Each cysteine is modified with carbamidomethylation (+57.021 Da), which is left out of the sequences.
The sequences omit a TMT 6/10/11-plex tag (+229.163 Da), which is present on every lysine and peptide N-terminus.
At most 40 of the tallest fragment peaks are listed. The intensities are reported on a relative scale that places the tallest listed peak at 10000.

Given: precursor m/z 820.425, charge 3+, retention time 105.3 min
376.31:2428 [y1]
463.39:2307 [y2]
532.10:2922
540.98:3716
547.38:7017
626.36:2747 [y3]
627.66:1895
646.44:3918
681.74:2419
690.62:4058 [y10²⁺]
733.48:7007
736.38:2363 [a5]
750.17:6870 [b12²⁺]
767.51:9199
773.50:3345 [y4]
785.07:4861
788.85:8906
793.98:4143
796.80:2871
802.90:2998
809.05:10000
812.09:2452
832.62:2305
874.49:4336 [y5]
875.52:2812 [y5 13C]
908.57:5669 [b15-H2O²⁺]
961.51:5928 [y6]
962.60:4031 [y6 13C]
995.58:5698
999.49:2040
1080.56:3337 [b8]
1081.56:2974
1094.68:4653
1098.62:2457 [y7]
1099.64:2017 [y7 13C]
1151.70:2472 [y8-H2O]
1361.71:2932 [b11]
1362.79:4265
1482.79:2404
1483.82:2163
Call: DNFGTSQTPLAHSTFYSK
Assignment confidence: 90%
Not ruled out: none
Monoisotopic mass: 2458.2534 Da | Matched intensity: 37% | Bond coverage: 8 of 17 | Precursor neutral mass: 2458.253 Da

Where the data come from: Sample from Homo sapiens. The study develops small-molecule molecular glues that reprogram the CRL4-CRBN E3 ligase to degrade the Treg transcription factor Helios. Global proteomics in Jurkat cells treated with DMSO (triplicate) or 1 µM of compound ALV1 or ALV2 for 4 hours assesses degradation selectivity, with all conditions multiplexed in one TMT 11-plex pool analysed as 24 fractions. Recorded for this sample: run type: fraction series; strain: Jurkat; material: cells; health: T-cell acute lymphoblastic leukemia cell line; time: 4 hours; tmt channels: vehicle (DMSO) x3, ALV1 1 µM, ALV2 1 µM; fraction: 19. Proteolysis: trypsin. MS2 spectra: CID, acquired on Orbitrap Fusion Lumos. Fragments were measured at unit resolution, so match them within 0.5 m/z.